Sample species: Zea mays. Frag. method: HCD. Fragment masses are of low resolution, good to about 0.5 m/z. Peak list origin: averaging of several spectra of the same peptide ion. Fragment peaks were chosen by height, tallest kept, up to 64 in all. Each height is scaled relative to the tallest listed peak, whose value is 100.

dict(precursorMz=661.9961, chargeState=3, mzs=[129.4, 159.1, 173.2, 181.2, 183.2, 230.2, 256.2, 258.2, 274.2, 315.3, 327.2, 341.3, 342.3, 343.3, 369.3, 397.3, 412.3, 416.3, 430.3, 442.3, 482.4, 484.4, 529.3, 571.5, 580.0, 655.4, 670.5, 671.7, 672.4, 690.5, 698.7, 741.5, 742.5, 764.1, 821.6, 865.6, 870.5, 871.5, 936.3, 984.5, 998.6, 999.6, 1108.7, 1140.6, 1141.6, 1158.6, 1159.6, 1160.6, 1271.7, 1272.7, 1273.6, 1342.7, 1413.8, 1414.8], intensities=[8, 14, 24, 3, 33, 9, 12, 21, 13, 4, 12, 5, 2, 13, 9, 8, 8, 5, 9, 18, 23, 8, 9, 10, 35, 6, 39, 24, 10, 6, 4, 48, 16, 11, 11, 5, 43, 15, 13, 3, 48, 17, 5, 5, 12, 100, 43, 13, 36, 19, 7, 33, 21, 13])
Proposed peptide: ISAADIAAIC[Carbamidomethyl]QEAGMHAVR - confident
Elemental formula: C82H138N26O27S2 | Calculated mass: 1982.9666 Da | Intensity explained: 80% | Bond coverage: 13 of 18
Peak annotations: 1158.6 [y_10] | 741.5 [y_7] | 998.6 [y_9] | 870.5 [y_8] | 1159.6 [y_10 M+1] | 670.5 [y_6] | 1271.7 [y_11] | 580.0 [y_10^2] | 183.2 [b_2-H2O] | 1342.7 [y_12] | 671.7 [y_12^2] | 173.2 [a_2 or y_3^2] | 482.4 [y_4] | 1413.8 [y_13] | 1272.7 [y_11 M+1] | 999.6 [y_9 M+1] | 742.5 [y_7 M+1] | 871.5 [y_8 M+1] | 274.2 [y_2] | 936.3 [y_18^2] | 343.3 [b_4] | 1414.8 [y_13 M+1] | 256.2 [y_2-H2O] | 327.2 [y_3-H2O] | 1141.6 [y_10-NH3] | 764.1 [y_14^2] | 821.6 [y_15^2] | 571.5 [b_6] | 430.3 [a_5] | 1140.6 [y_10-H2O] | 315.3 [a_4]